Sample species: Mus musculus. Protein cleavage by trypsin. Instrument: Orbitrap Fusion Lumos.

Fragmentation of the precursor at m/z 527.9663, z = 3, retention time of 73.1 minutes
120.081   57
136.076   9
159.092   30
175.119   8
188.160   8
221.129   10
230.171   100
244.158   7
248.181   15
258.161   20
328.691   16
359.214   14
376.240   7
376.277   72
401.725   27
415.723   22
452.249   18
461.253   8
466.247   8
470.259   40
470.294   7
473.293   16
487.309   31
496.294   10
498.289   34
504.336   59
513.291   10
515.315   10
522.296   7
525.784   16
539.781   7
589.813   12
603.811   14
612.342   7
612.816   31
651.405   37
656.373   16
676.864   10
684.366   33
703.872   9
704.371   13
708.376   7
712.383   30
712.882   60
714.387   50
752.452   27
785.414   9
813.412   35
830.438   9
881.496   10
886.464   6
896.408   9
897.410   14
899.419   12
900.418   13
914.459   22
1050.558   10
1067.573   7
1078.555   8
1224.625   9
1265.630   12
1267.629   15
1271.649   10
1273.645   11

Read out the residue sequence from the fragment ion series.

For the precursor at m/z 527.9663 in charge state 3+, the neutral mass is 1580.877 Da.

y series, C-terminal end first, starting from the mass of water plus a proton (19.018):
y1 376.277: +357.259 = K(+229.16)
y2 504.336: +128.059 = Q
y3 651.405: +147.069 = F
y4 752.452: +101.047 = T
y5 881.496: +129.044 = E
y6 1067.573: +186.077 = W
From: last y ion; to: whole peptide (MH+); difference: 514.31 = a gap that may be E + R, or V + W, after taking off the terminal +229.16 (this step gives no order)

b ions read from the N-terminal end; the starting point is a proton (1.007):
b1 359.214: +358.207 = E with the terminal +229.16
b2 515.315: +156.101 = R
b4 830.438: +315.123 = a gap that may be E + W (this step gives no order)
b6 1078.555: +248.117 = a gap that may be F + T (this step gives no order)
Last b ion to MH+ minus water: 485.32 = a gap that may be K(+229.16) + Q (this step gives no order)

With a calculated mass of 1580.872 Da, [TMT6plex]-ERWETFQK[TMT6plex] is the matched peptide.

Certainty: very strong, 99%
Matched peaks: 230.171 -> tag ion, 376.277 -> y1, 504.336 -> y2, 120.081 -> imm. F, 651.405 -> y3, 813.412 -> b4-NH3, 498.289 -> b2-NH3, 684.366 -> b3-NH3, 159.092 -> imm. W, 752.452 -> y4, 415.723 -> b4^2+, 914.459 -> b5-NH3, 258.161 -> b2^2+, 359.214 -> b1, 603.811 -> b7^2+, 881.496 -> y5, 515.315 -> b2, 1050.558 -> y6-NH3, 830.438 -> b4, 1078.555 -> b6, 466.247 -> b5^2+, 612.342 -> y7^2+, 539.781 -> b6^2+, 1067.573 -> y6, 244.158 -> y2-NH3^2+, 522.296 -> p-NH3^3+